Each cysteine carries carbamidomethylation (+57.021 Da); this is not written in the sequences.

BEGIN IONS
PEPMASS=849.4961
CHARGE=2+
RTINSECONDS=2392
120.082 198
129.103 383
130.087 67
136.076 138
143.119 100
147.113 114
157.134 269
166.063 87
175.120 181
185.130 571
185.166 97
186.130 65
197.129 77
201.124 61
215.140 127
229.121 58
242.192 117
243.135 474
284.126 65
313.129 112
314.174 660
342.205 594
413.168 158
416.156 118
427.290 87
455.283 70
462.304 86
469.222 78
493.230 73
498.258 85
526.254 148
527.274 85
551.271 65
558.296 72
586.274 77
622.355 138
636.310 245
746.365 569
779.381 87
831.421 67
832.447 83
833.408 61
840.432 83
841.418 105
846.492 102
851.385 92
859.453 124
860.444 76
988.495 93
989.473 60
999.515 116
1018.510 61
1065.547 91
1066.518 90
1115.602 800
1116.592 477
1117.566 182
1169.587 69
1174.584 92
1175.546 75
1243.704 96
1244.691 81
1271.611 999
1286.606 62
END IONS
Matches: unassigned
Measured neutral mass: 1696.978 Da

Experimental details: Organism: Homo sapiens. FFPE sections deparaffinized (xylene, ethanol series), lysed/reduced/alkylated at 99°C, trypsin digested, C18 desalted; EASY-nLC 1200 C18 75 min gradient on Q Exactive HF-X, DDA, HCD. Sample conditions: material: kidney biopsy, formalin-fixed paraffin-embedded; clinical group: focal segmental glomerulosclerosis (children). Proteins were digested with trypsin. Method used for fragmentation: HCD.